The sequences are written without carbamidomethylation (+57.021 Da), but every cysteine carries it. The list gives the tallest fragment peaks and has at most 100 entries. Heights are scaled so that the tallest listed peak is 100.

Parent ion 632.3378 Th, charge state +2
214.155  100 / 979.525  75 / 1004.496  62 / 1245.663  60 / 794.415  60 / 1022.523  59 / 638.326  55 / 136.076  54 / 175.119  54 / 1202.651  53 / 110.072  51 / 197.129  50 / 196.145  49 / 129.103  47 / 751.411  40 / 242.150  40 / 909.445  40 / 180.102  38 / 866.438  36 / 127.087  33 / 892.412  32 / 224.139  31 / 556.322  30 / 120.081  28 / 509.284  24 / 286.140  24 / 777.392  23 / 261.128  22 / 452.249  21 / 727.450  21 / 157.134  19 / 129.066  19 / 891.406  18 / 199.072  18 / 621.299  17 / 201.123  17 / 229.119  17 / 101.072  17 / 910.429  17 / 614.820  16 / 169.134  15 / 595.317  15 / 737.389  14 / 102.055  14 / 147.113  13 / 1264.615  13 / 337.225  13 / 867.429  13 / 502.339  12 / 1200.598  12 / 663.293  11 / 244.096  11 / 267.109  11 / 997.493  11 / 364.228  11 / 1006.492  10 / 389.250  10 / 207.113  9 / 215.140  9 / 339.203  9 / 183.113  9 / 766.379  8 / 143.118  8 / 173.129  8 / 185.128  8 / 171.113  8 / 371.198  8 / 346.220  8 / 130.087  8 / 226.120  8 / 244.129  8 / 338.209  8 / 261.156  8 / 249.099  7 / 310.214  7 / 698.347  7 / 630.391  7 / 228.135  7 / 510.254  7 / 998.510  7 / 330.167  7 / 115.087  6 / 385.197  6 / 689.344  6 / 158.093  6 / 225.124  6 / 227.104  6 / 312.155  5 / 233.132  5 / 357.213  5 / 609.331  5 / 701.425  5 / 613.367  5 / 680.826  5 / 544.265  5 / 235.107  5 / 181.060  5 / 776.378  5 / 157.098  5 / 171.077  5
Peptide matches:
1) QILDGVEYK[Carbamyl]R (90%)
Modifications: carbamylation on K9 | Monoisotopic mass: 1262.6619 Da | Error: -0.7 ppm | Bond coverage: 8 of 9 | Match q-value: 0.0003 | Order taken from the database: Q1-I2
Assigned peaks: 175.119 is y1 | 346.220 is y2 | 509.284 is y3 | 638.326 is y4 | 737.389 is y5 | 794.415 is y6 | 909.445 is y7 | 1022.523 is y8 | 242.150 is b2 | 158.093 is y1-17 | 621.299 is y4-17 | 777.392 is y6-17 | 892.412 is y7-17 | 224.139 is b2-18 | 225.124 is b2-17 | 337.225 is b3-18 | 338.209 is b3-17 | 452.249 is b4-18 | 510.254 is b5-17 | 101.072 is a1 | 214.155 is a2 | 286.140 is internal-LDG | 102.055 is imm(E) | 136.076 is imm(Y)

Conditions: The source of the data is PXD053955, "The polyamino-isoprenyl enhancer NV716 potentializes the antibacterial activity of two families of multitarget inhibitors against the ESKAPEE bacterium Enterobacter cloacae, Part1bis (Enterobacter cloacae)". The sample was taken from Enterobacter cloacae. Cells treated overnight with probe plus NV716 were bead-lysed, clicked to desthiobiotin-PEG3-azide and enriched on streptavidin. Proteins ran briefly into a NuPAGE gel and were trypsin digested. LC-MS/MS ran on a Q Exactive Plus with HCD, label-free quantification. Sample details: strain: ATCC 23355; material: cell lysate; extract: streptavidin enrichment of click-labelled proteins. Enzymatic digestion was performed using trypsin. Instrument for these spectra: Q Exactive Plus. Fragment peaks have been charge-reduced to 1+ wherever their charge could be determined.